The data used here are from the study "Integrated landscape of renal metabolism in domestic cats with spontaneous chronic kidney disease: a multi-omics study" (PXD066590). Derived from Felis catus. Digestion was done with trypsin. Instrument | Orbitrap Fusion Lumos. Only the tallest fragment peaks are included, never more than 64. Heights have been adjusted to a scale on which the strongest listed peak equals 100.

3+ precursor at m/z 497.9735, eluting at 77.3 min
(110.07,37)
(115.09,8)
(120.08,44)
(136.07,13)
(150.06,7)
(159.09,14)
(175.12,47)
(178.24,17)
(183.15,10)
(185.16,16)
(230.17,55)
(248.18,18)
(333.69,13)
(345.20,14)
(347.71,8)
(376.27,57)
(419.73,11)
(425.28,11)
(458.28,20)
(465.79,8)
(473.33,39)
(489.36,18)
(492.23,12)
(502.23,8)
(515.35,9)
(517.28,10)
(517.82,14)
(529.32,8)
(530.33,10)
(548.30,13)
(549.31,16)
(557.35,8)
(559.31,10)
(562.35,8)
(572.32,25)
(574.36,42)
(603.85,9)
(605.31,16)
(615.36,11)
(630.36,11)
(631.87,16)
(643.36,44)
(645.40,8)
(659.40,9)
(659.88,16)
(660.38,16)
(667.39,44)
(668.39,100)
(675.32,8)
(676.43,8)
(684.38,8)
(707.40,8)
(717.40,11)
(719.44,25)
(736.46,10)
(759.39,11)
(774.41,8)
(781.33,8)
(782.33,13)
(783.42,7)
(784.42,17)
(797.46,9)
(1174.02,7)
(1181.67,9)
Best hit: (+229.16)-DLNALGFK(+229.16)R [0.99]
Elemental formula: C62[13C]8H116N16[15N]2O17
Calculated monoisotopic mass: 1490.8975 Da
Precursor error: +0.8 ppm
Share of listed intensity explained: 33%
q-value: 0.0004
Source protein: Long-chain-fatty-acid--CoA ligase ACSBG1 (ACSBG1, A0ABI7Z3X1)
Species: Felis catus
Ions assigned: 120.08 [Imm-F], 175.12 [y1], 230.17 [cleaved tag], 345.20 [b1], 425.28 [y5(2+)], 458.28 [b2], 515.35 [y2-NH3], 517.82 [y7(2+)], 572.32 [b3], 574.36 [y8(2+)], 615.36 [a4], 643.36 [b4], 659.40 [b8(2+)], 719.44 [y4-NH3], 736.46 [y4]